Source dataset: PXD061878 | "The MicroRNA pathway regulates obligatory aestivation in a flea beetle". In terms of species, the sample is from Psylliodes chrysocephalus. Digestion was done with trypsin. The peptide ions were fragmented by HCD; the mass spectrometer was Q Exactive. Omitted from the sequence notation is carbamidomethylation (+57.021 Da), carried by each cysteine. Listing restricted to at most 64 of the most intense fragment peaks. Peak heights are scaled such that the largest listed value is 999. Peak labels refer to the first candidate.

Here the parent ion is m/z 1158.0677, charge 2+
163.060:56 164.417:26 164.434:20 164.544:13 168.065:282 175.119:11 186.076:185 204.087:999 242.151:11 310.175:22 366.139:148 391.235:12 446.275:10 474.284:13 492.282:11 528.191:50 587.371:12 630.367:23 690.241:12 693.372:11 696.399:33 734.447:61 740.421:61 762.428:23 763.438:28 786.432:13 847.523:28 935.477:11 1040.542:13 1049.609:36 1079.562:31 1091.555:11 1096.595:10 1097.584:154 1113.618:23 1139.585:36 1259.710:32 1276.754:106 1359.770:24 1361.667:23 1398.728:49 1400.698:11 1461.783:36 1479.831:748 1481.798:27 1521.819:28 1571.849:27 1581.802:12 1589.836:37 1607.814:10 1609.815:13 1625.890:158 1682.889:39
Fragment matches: 168.065 (oxonium HexNAc-2H2O) | 186.076 (oxonium HexNAc-H2O) | 204.087 (oxonium HexNAc) | 366.139 (oxonium HexHexNAc) | 474.284 (y4+) | 528.191 (oxonium Hex2HexNAc) | 587.371 (y5+) | 734.447 (y6+) | 740.421 (Y1++) | 786.432 (b7-NH3+) | 847.523 (y7+) | 1049.609 (y9+) | 1113.618 (b10-NH3+) | 1276.754 (Y0+) | 1479.831 (Y1+) | 1625.890 (Y1+Fuc+) | 1682.889 (Y2+)
Suggested sequence: LN[+1038.3751]TTIFLDLVK [90%]
Mods: an N-glycan of composition HexNAc2Hex3Fuc1 on N2; Molecular formula: C100H167N15O46; Calculated monoisotopic mass: 2314.1190 Da; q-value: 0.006; From protein: Uncharacterized protein (PSYICH_LOCUS2975, A0A9P0CKX7); Protein's organism: Psylliodes chrysocephalus; Residues the ladder does not order: L1-N2, D8-K11